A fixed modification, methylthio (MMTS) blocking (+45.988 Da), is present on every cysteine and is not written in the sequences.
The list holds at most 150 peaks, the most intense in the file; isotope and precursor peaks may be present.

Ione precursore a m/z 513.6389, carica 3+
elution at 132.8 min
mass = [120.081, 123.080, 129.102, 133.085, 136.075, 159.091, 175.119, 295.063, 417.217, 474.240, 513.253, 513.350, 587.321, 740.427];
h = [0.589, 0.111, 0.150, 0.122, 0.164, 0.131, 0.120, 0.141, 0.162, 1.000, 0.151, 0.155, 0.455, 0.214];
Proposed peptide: ILSGQAIGLVLGGGGAR
Certainty: probable
Modifications: none
Molecular formula: C67H119N21O20
Precursor mass error: +0.5 ppm
Share of listed intensity explained: 53%
Bond coverage: 5 of 16
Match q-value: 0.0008
From protein: Lysophospholipase NTE1 (NTE1, Q04958)
Position in protein: 1365-1381
Species: Saccharomyces cerevisiae
Precursor neutral mass: 1537.895 Da
Order not fixed by the main ion series: I1-G8, L9-V10, G13-A16
What each peak is:
- 175.119: y1
- 417.217: y5
- 474.240: y6
- 587.321: y7
- 740.427: b8

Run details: This sample is of Saccharomyces cerevisiae origin. Sample details: material: whole cell lysate, affinity pulldown eluate; medium: YPD; time: mid-exponential phase. Digestion of the proteins employed trypsin. MS instrument: Q Exactive.